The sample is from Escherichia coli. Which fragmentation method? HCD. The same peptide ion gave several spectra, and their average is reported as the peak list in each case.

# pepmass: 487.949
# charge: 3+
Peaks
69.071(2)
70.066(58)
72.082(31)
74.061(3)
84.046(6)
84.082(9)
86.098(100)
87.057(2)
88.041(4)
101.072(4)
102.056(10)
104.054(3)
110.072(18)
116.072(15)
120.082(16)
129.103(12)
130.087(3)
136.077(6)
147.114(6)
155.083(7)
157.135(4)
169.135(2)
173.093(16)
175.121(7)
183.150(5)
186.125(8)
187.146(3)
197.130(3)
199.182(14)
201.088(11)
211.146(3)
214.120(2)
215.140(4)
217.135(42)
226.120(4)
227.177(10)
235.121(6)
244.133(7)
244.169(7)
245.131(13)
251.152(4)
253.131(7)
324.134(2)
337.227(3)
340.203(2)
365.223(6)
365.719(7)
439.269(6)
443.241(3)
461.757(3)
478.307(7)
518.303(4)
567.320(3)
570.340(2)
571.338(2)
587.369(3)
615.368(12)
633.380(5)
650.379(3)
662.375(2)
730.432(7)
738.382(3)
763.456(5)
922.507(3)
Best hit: AELLLAIDKNFSK
Assignment confidence: probable, 90%
Close rivals: none
Modified residues: none
Molecular formula: C67H112N16O20
Monoisotopic mass: 1460.8239 Da
Explained intensity: 36%
Backbone bonds with an ion: 5 of 12
Stretches of unproven order: A1-E2, A6-I7, D8-S12
Fragment ions:
y1^2: 74.061
imm E-H2O: 84.046
imm K-NH3: 84.082
imm L/I: 86.098
imm N: 87.057
imm D: 88.041
imm E: 102.056
imm F: 120.082
y1-H2O: 129.103
y1-NH3: 130.087
y1: 147.114
a2: 173.093
b2: 201.088
y8^2: 461.757
y9^2: 518.303
y6: 738.382
y8: 922.507